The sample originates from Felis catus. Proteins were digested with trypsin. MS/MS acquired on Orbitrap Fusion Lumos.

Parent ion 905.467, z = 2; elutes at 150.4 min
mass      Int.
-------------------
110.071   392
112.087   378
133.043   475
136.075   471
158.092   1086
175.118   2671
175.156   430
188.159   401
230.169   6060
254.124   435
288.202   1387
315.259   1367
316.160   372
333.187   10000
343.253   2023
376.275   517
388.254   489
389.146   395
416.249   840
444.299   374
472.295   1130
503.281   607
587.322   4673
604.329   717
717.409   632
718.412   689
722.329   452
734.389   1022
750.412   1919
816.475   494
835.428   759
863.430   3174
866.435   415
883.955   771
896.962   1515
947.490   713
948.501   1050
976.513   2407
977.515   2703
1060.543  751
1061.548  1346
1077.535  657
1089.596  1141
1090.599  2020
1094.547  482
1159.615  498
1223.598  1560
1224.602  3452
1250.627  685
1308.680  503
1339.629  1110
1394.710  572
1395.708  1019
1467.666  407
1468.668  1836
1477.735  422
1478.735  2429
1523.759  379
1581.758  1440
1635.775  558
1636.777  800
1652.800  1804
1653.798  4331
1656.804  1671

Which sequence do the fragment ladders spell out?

From precursor m/z 905.467 and charge 2+, the neutral mass comes to 1808.919 Da.

In the y series, reading runs from the C-terminus and begins at water plus a proton (19.018):
y1 175.118: +156.100 = R
y3 333.187: +158.069 = maybe A + S, or G + T; order not shown
y? 947.490: +614.303 = a stretch of undetermined residues
y? 1223.598: +276.108 = maybe E + F; order not shown
y? 1467.666: +244.068 = maybe D + E; order not shown
The gap from the last y ion to the whole peptide (MH+) is 342.26, which corresponds to L/I with the terminal +229.16

b series, N-terminal residue first, counted from a proton (1.007):
b1 343.253: +342.246 = L/I with the terminal +229.16
b2 472.295: +129.042 = E
b3 587.322: +115.027 = D
b4 734.389: +147.067 = F
b5 863.430: +129.041 = E
b6 976.513: +113.083 = L/I
b7 1089.596: +113.083 = L/I
b? 1477.735: +388.139 = a stretch of undetermined residues
Interval from the last b ion to the full peptide (MH+ less H2O): 314.18 = a stretch of undetermined residues

Partial sequence: (+229.16)-LEDFELL{388.139}{158.069}R. L stands for leucine or isoleucine, which have the same mass.

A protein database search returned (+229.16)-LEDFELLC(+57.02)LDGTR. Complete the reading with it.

388.139: C(+57.02)LD, 388.142 by calculation
158.069: GT, 158.069 by calculation
Whole peptide: calculated 1808.918 Da, measured 1808.919.

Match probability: 99%
Fragment matches: 333.19: y3+ | 230.17: intact tag | 587.32: b3+ | 863.43: b5+ | 977.52: b6+ iso1 | 175.12: y1+ | 976.51: b6+ | 343.25: b1+ | 1223.60: y10+ | 315.26: a1+ | 1089.60: b7+ | 472.30: b2+ | 158.09: y1-NH3+ | 734.39: b4+ | 947.49: y8+ | 503.28: int. FELL | 133.04: imm(C(cam)) | 1477.74: b10+ | 1467.67: y12+ | 389.15: int. C(+57.02)LD | 112.09: imm(R-NH3) | 444.30: a2+ | 316.16: y3-NH3+